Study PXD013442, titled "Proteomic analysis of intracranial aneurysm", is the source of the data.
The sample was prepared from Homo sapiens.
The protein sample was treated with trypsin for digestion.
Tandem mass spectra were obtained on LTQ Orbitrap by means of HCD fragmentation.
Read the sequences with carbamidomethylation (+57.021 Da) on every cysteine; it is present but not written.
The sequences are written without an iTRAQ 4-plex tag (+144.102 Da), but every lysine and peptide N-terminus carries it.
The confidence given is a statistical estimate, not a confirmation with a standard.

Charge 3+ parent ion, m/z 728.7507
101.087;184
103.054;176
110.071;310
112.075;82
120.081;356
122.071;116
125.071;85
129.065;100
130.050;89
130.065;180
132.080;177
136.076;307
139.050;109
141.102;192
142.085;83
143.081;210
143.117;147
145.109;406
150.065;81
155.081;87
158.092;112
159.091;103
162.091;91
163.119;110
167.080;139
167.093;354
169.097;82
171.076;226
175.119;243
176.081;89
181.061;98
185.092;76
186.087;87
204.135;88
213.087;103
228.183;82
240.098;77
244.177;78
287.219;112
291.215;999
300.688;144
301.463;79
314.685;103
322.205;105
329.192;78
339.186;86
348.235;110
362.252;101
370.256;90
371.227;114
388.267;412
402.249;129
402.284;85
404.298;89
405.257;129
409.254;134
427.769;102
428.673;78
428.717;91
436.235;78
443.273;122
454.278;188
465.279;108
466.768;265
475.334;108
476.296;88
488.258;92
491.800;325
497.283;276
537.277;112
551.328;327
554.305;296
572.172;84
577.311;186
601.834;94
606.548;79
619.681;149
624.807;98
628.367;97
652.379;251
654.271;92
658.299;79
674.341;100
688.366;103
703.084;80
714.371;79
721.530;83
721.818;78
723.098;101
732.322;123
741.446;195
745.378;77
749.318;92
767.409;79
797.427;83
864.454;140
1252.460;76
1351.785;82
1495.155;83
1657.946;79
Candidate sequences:
  RNNVILQPLQPDTPYK | high, 99%
Modified residues: only the fixed ones; Molecular formula: C93[13C]6H162N26[15N]2O27; Backbone bonds with an ion: 10 of 15; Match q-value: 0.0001; Source protein: Collagen alpha-1(XII) chain (COL12A1, Q99715); Protein positions: 2077-2092; Organism: Homo sapiens; Observed mass: 2183.230 Da; Stretches of unproven order: R1-V4, P8-Q10
Explained peaks: 291.215 y1 | 454.278 y2 | 551.328 y3 | 652.379 y4 | 767.409 y5 | 864.454 y6 | 601.834 y9^2 | 628.367 b4 | 314.685 b4^2 | 741.446 b5 | 371.227 b5^2 | 427.769 b6^2 | 491.800 b7^2 | 488.258 y7-17^2 | 136.076 imm Y | 145.109 whole tag